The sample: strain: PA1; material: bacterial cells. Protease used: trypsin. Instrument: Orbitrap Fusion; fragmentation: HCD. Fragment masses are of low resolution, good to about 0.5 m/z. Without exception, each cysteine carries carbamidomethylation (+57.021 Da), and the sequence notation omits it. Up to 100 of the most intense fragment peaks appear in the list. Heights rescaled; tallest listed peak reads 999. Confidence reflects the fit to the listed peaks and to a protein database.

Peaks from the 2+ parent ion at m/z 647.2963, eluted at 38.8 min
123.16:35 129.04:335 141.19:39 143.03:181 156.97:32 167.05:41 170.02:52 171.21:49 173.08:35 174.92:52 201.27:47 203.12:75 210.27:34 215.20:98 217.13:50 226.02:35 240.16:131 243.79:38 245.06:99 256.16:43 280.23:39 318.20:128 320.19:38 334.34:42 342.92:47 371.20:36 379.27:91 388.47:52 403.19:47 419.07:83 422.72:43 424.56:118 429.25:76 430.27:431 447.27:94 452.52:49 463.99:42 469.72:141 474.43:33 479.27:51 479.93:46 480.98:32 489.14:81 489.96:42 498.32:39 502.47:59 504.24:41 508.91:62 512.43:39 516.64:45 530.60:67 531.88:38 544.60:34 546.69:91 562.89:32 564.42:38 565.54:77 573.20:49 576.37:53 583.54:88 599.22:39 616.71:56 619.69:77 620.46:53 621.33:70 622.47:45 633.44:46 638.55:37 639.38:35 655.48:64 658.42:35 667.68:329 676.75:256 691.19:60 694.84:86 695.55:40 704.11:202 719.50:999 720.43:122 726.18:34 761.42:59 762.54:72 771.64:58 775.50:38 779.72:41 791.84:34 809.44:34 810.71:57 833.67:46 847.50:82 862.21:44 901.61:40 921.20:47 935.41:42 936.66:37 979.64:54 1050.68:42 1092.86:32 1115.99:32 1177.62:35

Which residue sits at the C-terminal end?
Arginine, i.e. R.

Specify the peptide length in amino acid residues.
11 residues.

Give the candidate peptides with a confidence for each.
SDDEKPGWFGR
Probability correct: 0.99
Runners-up: none

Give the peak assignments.
203.12 -> b2; 215.20 -> y2-NH3; 318.20 -> b3; 379.27 -> y3; 424.56 -> y7(2+); 429.25 -> b4-H2O; 447.27 -> b4; 489.14 -> y8(2+); 546.69 -> y9(2+); 565.54 -> y4; 719.50 -> y6; 720.43 -> y6+i; 847.50 -> y7

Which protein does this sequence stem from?
Signal recognition particle receptor FtsY (ftsY, A0AAX3W9C2), residues 2 to 12.

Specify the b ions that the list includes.
b2, b3 and b4.

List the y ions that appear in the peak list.
y3, y4, y6, y7, y8 and y9.